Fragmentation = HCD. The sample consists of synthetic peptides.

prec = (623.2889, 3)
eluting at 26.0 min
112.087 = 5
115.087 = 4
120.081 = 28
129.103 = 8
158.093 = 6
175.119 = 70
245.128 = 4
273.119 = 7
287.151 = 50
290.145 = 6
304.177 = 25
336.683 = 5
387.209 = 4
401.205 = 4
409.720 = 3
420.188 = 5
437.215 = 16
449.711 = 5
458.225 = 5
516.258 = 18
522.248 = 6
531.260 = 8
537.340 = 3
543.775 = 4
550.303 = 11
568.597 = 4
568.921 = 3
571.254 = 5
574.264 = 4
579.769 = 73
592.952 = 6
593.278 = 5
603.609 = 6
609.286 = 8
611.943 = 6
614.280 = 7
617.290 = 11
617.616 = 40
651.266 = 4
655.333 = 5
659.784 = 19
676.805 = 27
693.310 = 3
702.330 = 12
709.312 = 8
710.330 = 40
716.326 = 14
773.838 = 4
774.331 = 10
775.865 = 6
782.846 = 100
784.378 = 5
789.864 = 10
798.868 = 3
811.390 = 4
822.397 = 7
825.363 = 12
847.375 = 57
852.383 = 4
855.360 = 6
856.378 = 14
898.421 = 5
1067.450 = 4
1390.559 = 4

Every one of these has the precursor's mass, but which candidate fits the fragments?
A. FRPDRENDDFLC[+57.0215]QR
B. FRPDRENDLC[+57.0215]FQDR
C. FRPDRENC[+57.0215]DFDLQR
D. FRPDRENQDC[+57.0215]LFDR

Chosen: D (FRPDRENQDC[+57.0215]LFDR).

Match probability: 99%
Peak assignments:
112.087: Imm-R-NH3
120.081: Imm-F
158.093: y(1)-NH3
175.119: y(1)
273.119: y(2)-NH3
287.151: b(2)-NH3
290.145: y(2)
304.177: b(2)
336.683: b(5)^2
401.205: b(6)^2
420.188: y(3)-NH3
437.215: y(3)
449.711: b(7)-NH3^2
458.225: b(7)^2
516.258: b(4)
550.303: y(4)
571.254: b(9)-NH3^2
574.264: y(13)^3
579.769: b(9)^2
617.290: p-H2O^3
617.616: p-NH3^3
651.266: b(10)-NH3^2
655.333: b(5)-NH3
659.784: b(10)^2
676.805: y(10)^2
693.310: y(5)-NH3
710.330: y(5)
716.326: b(11)^2
773.838: y(12)-H2O^2
774.331: y(12)-NH3^2
782.846: y(12)^2
784.378: b(6)-NH3
789.864: b(12)^2
825.363: y(6)
847.375: b(13)^2
852.383: y(13)-NH3^2
898.421: b(7)-NH3
1067.450: y(8)